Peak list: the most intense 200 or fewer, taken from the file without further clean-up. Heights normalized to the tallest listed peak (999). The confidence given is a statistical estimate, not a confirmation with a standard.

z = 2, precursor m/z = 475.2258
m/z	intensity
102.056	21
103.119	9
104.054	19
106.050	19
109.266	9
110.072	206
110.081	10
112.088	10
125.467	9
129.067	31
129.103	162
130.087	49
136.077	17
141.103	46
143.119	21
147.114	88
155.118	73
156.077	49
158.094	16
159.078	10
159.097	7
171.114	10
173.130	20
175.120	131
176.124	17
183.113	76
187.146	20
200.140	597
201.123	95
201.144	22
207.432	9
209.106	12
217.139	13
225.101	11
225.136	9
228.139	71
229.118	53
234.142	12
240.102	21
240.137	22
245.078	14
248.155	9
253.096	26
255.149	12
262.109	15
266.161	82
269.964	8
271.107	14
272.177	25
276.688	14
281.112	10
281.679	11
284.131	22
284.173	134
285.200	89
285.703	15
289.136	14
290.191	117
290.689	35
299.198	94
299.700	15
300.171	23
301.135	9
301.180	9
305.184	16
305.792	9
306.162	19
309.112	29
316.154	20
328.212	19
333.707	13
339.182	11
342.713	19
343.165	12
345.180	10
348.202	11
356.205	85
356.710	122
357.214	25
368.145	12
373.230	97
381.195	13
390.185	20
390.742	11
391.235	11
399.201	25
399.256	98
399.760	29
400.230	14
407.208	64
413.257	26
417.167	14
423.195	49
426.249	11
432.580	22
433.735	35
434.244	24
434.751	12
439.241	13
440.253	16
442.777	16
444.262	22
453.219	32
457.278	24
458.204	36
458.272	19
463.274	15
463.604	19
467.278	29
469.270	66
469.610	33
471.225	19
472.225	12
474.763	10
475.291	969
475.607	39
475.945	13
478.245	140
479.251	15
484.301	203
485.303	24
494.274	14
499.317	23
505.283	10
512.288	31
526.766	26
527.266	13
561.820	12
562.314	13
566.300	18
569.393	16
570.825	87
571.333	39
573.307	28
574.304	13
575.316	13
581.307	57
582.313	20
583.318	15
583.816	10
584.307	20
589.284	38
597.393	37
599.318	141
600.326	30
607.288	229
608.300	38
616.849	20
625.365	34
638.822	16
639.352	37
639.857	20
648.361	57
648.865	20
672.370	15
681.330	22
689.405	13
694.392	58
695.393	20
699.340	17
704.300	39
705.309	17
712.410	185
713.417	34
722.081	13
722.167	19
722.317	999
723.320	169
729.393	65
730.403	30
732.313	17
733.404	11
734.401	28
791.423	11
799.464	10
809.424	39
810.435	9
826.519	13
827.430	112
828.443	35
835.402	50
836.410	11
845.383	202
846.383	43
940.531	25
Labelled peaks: 175.120 y1, 306.162 y2, 407.208 y3, 478.245 y4, 607.288 y5, 722.317 y6, 835.402 y7, 343.165 b3, 158.094 y1-NH3, 289.136 y2-NH3, 390.185 y3-NH3, 589.284 y5-H2O, 704.300 y6-H2O, 200.140 a2, 102.056 E immonium, 104.054 M immonium, 112.088 R-NH3 immonium, 176.124 y1 isotope, 201.144 a2 isotope, 479.251 y4 isotope, 705.309 y6-H2O isotope, 723.320 y6 isotope, 836.410 y7 isotope
Hits:
#1 NIDEATMR | 99%
Modified residues: none
Calculated monoisotopic mass: 948.4335 Da
Error: +3.8 ppm
Explained intensity: 29%
Protein: Nickel transport protein (DVU_1072, Q72D57)
Residues: 160-167
Residues whose order the peaks leave open: none
Likely co-fragmented peptide: RAQKLDLSLDHK/3 at m/z 475.27, with 147.114 y1, 284.173 y2, 356.205 b3, 399.201 y3, 484.301 b4, 512.288 y4, 599.318 y5, 712.410 b6, 827.430 y7

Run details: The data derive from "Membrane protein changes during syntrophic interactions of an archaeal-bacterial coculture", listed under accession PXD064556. Species listed for the study: Nitratidesulfovibrio vulgaris str. Hildenborough and Methanococcus maripaludis S2. The sample: material: whole cells; medium: CCMA medium, anaerobic, 37 °C; time: stationary phase. The enzyme used for digestion was trypsin. For these measurements the instrument was Orbitrap Exploris 480 and fragmentation was done by HCD.